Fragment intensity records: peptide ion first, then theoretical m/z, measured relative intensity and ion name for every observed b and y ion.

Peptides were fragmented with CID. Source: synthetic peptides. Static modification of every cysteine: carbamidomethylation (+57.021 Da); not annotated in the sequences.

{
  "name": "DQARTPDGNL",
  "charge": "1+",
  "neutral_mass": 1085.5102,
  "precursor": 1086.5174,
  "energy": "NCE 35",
  "mz": [971.4905, 955.4228, 843.4319, 841.3799, 784.3584, 772.3948, 669.3315, 616.2937, 572.2787, 515.2460, 471.2310],
  "intensity": [0.870, 0.090, 0.030, 0.040, 1.000, 0.020, 0.240, 0.030, 0.030, 0.030, 0.040],
  "assignment": ["y9", "b9", "y8", "b8", "b7", "y7", "b6", "y6", "b5", "y5", "b4"]
}

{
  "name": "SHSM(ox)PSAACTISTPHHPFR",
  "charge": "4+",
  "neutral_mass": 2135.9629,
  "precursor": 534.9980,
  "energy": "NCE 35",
  "mz": [945.3553, 859.8723, 785.3246, 747.8672, 722.8134, 714.2875, 712.3486, 693.3580, 683.9843, 676.8300, 674.2870, 654.9577, 643.2504, 638.2979, 623.7632, 609.2873, 605.9349, 596.8147, 580.2472, 560.2755, 556.2184, 546.2909, 523.7051, 498.9139, 489.7488, 475.2348, 473.1813, 459.1656, 451.5558, 446.2328, 419.2401, 398.2122, 395.7090, 393.1660, 364.5297, 357.6474, 347.1826, 326.8350, 322.1874, 297.8243, 278.6532, 225.0982],
  "intensity": [0.023, 0.023, 0.140, 0.395, 0.023, 0.209, 0.419, 0.163, 0.023, 0.814, 0.070, 0.047, 0.093, 0.070, 0.093, 0.047, 0.023, 1.000, 0.116, 0.047, 0.070, 0.326, 0.302, 0.209, 0.442, 0.256, 0.326, 0.163, 0.349, 0.163, 0.093, 0.116, 0.140, 0.419, 0.047, 0.140, 0.047, 0.023, 0.186, 0.023, 0.023, 0.047],
  "assignment": ["b9", "b16^2+", "b8", "y13^2+", "b14^2+", "b7", "y12^2+", "y5", "y18^3+", "y11^2+", "b13^2+", "b18^3+", "b6", "y17^3+", "b12^2+", "y16^3+", "b17^3+", "y10^2+", "b11^2+", "y15^3+", "b5", "y9^2+", "b10^2+", "y13^3+", "y8^2+", "y12^3+", "b9^2+", "b4", "y11^3+", "y7^2+", "y3", "y10^3+", "y6^2+", "b8^2+", "y9^3+", "b7^2+", "y5^2+", "y8^3+", "y2", "y7^3+", "y4^2+", "b2"]
}

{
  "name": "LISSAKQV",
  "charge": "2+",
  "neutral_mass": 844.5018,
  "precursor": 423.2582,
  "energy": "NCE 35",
  "mz": [732.4250, 728.4301, 619.3409, 600.3715, 532.3090, 472.2766, 445.2769, 401.2395, 374.2398, 364.7187, 314.2074, 246.1448, 227.1754],
  "intensity": [0.020, 0.110, 1.000, 0.040, 0.060, 0.020, 0.030, 0.020, 0.040, 0.050, 0.040, 0.010, 0.350],
  "assignment": ["y7", "b7", "y6", "b6", "y5", "b5", "y4", "b4", "y3", "b7^2+", "b3", "y2", "b2"]
}

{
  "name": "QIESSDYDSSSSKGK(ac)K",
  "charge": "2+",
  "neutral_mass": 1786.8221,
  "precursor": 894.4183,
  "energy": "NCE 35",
  "mz": [1659.7708, 1641.7239, 1546.6868, 1471.6183, 1417.6442, 1414.5968, 1330.6121, 1243.5801, 1199.4698, 1128.5531, 1025.4058, 965.4898, 938.3738, 850.4629, 830.3890, 823.3469, 821.3655, 773.8470, 763.4308, 736.3128, 709.3257, 707.8021, 676.3988, 665.8097, 660.2835, 622.2937, 589.3668, 564.7802, 545.2566, 502.3347, 374.2398],
  "intensity": [0.030, 0.050, 0.090, 0.090, 0.360, 0.060, 0.230, 0.140, 0.010, 0.490, 0.040, 0.350, 0.110, 1.000, 0.710, 0.080, 0.390, 0.410, 0.040, 0.110, 0.100, 0.110, 0.180, 0.060, 0.100, 0.040, 0.100, 0.170, 0.080, 0.090, 0.180],
  "assignment": ["y15", "b15", "y14", "b14", "y13", "b13", "y12", "y11", "b11", "y10", "b9", "y9", "b8", "y8", "y15^2+", "b7", "b15^2+", "y14^2+", "y7", "b14^2+", "y13^2+", "b13^2+", "y6", "y12^2+", "b6", "y11^2+", "y5", "y10^2+", "b5", "y4", "y3"]
}